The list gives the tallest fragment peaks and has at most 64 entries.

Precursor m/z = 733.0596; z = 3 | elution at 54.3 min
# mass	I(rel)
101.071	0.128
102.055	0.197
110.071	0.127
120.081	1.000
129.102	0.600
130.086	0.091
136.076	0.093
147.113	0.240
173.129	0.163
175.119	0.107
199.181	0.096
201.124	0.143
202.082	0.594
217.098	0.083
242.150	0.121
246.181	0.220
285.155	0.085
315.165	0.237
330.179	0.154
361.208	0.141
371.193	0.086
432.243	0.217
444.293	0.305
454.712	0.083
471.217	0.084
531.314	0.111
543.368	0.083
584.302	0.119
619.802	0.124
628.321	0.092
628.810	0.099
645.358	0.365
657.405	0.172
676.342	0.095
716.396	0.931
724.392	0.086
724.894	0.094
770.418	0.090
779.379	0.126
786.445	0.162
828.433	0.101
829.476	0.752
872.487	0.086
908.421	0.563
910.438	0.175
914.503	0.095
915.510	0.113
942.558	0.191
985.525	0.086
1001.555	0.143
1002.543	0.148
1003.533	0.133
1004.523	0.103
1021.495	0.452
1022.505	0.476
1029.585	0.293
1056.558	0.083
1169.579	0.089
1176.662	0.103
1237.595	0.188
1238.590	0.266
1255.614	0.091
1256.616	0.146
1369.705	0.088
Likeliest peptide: KFC(pam)ESLELFSLLANVADVK [0.70]
Peak identities: 147.11: y1; 246.18: y2; 361.21: y3; 432.24: y4; 531.31: y5; 645.36: y6; 716.40: y7; 829.48: y8; 942.56: y9; 1029.59: y10; 1176.66: y11; 779.38: b6; 908.42: b7; 454.71: b7^2; 1021.50: b8; 1255.61: b10; 129.10: y1-H2O; 130.09: y1-NH3; 628.32: y6-NH3; 217.10: b3-NH3^2; 1237.60: b10-H2O; 1238.59: b10-NH3; 676.34: b11-NH3^2; 173.13: int SL-CO; 201.12: int SL; 285.16: int ANV; 102.06: Imm-E; 120.08: Imm-F; 1022.51: b8+i

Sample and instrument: Organism of origin: Akkermansia muciniphila ATCC BAA-835. The protease used was trypsin. The mass spectrometer used was Orbitrap Exploris 480, with HCD as the fragmentation method.